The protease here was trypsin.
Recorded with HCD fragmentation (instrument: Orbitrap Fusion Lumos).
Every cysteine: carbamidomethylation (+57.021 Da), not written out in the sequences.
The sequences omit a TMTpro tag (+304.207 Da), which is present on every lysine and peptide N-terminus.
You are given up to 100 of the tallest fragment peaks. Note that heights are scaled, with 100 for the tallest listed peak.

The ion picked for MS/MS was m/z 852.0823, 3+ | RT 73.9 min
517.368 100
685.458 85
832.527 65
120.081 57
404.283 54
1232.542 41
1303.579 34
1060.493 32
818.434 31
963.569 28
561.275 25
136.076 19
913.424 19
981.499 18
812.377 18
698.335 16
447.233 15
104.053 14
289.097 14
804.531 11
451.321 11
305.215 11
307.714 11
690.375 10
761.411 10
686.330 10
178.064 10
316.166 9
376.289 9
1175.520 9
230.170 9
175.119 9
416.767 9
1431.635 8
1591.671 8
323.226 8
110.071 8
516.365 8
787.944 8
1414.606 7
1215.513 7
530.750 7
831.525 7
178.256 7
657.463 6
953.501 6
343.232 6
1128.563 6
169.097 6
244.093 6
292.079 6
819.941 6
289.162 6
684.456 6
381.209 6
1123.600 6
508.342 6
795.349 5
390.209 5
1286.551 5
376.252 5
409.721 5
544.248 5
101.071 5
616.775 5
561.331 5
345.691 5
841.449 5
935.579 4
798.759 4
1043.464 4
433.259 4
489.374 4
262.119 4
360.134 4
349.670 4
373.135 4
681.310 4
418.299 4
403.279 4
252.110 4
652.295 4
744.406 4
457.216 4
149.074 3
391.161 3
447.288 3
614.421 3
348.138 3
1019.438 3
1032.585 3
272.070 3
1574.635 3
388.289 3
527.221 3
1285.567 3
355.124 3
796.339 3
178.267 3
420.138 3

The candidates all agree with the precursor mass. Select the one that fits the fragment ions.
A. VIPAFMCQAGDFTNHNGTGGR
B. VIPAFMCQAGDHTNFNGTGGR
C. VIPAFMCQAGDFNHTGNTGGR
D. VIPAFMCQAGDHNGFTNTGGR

Answer: A, VIPAFMCQAGDFTNHNGTGGR. Matched b and y ions: 28 for A, 23 for B, 24 for C and 21 for D.

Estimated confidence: 99%
Explained peaks: 101.071 (imm Q); 104.053 (imm M); 110.071 (imm H); 120.081 (imm F); 169.097 (int. PA); 175.119 (y1); 244.093 (int. AGD); 252.110 (int. NH); 289.097 (int. CQ); 289.162 (y3); 292.079 (int. MC); 305.215 (tag ion); 316.166 (int. PAF); 349.670 (y7(2+)); 360.134 (int. CQA); 376.289 (a1); 390.209 (y4); 391.161 (int. AGDF); 404.283 (b1); 420.138 (int. MCQ); 447.233 (y5); 457.216 (y9(2+)); 489.374 (a2); 517.368 (b2); 530.750 (y10(2+)); 544.248 (y6-17); 561.275 (y6); 614.421 (b3); 616.775 (y12(2+)); 652.295 (y13(2+)); 657.463 (a4); 681.310 (y7-17); 685.458 (b4); 698.335 (y7); 795.349 (y8-17); 796.339 (y15(2+)); 804.531 (a5); 812.377 (y8); 832.527 (b5); 913.424 (y9); 935.579 (a6); 963.569 (b6); 1019.438 (y19(2+)); 1043.464 (y10-17); 1060.493 (y10); 1123.600 (b7); 1175.520 (y11); 1215.513 (y12-17); 1232.542 (y12); 1285.567 (y13-18); 1286.551 (y13-17); 1303.579 (y13); 1414.606 (y14-17); 1431.635 (y14); 1574.635 (y15-17); 1591.671 (y15)